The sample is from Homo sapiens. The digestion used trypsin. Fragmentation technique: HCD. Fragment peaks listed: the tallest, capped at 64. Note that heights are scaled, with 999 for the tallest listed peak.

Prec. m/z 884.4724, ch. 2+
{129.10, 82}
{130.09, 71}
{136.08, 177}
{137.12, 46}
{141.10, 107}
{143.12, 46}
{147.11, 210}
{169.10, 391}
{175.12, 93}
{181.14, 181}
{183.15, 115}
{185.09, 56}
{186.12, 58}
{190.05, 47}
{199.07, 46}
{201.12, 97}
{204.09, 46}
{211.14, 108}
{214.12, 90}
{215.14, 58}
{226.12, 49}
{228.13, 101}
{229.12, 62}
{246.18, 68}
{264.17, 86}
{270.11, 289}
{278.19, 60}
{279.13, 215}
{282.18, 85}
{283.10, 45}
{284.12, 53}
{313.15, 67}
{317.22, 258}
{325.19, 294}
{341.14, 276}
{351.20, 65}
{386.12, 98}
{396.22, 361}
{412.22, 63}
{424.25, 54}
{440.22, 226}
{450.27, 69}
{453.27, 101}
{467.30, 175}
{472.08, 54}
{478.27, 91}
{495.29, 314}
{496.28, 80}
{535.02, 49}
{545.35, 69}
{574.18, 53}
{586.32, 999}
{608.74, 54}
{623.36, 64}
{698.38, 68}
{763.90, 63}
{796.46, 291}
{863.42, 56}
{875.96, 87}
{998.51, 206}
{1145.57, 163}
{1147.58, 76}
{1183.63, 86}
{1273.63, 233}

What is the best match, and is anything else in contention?
1) APLNVQFN(deam)SPLPGDAVK, probability 0.90

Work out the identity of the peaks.
y1 147.11
y2 246.18
y3 317.22
y6 586.32
y8 796.46
y10 998.51
y11 1145.57
y12 1273.63
b2 169.10
b3 282.18
b4 396.22
b5 495.29
b6 623.36
y1-H2O 129.10
y1-NH3 130.09
b3-H2O 264.17
b5-NH3 478.27
a2 141.10
a5 467.30
precursor-NH3 2+ 875.96
int PL-CO 183.15
int SP 185.09
int NV-CO 186.12
int PL 211.14
int NV 214.12
int LN 228.13
int PGD 270.11
int PLN 325.19
int PGDA 341.14
int PLNV 424.25
int PGDAV 440.22